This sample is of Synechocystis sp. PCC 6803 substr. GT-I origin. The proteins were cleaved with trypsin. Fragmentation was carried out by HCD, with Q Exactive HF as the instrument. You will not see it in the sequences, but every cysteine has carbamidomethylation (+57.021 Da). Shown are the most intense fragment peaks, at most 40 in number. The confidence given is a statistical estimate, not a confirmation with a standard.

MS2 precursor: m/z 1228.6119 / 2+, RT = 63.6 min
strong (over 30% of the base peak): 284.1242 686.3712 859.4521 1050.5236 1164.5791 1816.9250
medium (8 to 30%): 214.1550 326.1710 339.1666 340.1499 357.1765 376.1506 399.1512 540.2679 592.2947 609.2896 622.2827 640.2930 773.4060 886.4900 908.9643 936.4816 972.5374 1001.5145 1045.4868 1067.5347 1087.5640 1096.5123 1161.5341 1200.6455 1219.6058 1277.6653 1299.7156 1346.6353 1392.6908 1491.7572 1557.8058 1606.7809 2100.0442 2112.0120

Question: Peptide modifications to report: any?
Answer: None to report.

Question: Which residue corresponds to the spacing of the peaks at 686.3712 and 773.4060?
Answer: Subtraction gives 87.0348, which matches the residue mass of serine (S) (87.0320).

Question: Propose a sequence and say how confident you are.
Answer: QIDPGEPLDVDIYDLSPEELAK, high

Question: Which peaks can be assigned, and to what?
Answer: y6 at 686.3712; y7 at 773.4060; y8 at 886.4900; y9 at 1001.5145; y10 at 1164.5791; y11 at 1277.6653; y12 at 1392.6908; y13 at 1491.7572; y14 at 1606.7809; y16 at 1816.9250; y16^2 at 908.9643; y19 at 2100.0442; y19^2 at 1050.5236; b3 at 357.1765; b6 at 640.2930; b3-H2O at 339.1666; b3-NH3 at 340.1499; b6-H2O at 622.2827; b11-H2O at 1161.5341; a2 at 214.1550; precursor-H2O^2 at 1219.6058; internal PGE at 284.1242; internal IDP at 326.1710; internal DPGE at 399.1512; internal PLDVD at 540.2679; internal PGEPLD at 609.2896

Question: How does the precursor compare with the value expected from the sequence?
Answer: The calculated m/z comes out at 1228.6076, for an error of +3.5 ppm.

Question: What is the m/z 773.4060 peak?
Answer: The peak at m/z 773.4060 comes from y7, that is, the last 7 residues (SPEELAK), charge 1+.